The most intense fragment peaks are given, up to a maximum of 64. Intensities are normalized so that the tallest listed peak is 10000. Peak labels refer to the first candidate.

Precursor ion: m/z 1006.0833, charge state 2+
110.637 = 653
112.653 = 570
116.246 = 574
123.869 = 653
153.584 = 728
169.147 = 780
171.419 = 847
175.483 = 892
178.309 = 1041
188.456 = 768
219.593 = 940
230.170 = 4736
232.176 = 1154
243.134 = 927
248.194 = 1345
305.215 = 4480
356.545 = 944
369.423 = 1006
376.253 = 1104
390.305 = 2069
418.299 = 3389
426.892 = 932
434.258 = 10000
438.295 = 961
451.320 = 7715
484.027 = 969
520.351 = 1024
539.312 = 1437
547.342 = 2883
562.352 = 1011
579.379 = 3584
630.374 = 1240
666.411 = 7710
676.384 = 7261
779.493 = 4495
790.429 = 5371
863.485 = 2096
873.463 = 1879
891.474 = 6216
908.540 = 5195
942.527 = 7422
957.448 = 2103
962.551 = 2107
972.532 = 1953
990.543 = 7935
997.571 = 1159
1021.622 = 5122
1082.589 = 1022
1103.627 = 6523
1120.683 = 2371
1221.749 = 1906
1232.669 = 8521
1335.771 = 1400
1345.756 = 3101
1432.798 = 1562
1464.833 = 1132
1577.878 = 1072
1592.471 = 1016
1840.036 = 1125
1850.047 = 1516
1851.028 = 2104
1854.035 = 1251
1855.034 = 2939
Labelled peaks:
451.320: y1
579.379: y2
666.411: y3
779.493: y4
908.540: y5
1021.622: y6
1120.683: y7
1221.749: y8
1335.771: y9
1464.833: y10
434.258: b1
547.342: b2
676.384: b3
790.429: b4
891.474: b5
990.543: b6
1103.627: b7
1232.669: b8
1345.756: b9
1432.798: b10
562.352: y2-NH3
873.463: b5-H2O
972.532: b6-H2O
863.485: a5
962.551: a6
997.571: p-NH3²⁺
243.134: int(LE)
305.215: intact tag
Candidate: [+304.2071]-ELENTVLELSQK[+304.2071] (confidence 99%)
PTMs: a TMTpro tag on the N-terminus and a TMTpro tag on K12
Elemental formula: C76[13C]14H153N17[15N]4O29
Precursor mass error: +1.3 ppm
Bond coverage: 11 of 11
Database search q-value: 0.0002
From protein: Golgin subfamily A member 4 (Golga4, Q91VW5)
Organism: Mus musculus

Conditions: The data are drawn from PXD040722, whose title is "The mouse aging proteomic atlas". The sample material stems from Mus musculus. Experimental condition: strain: C57BL/6J; genotype: wild type; mixed in run: ages 6, 15, 24 and 30 months. For digestion, trypsin was used. Measurements were performed with Orbitrap Fusion Lumos as the instrument.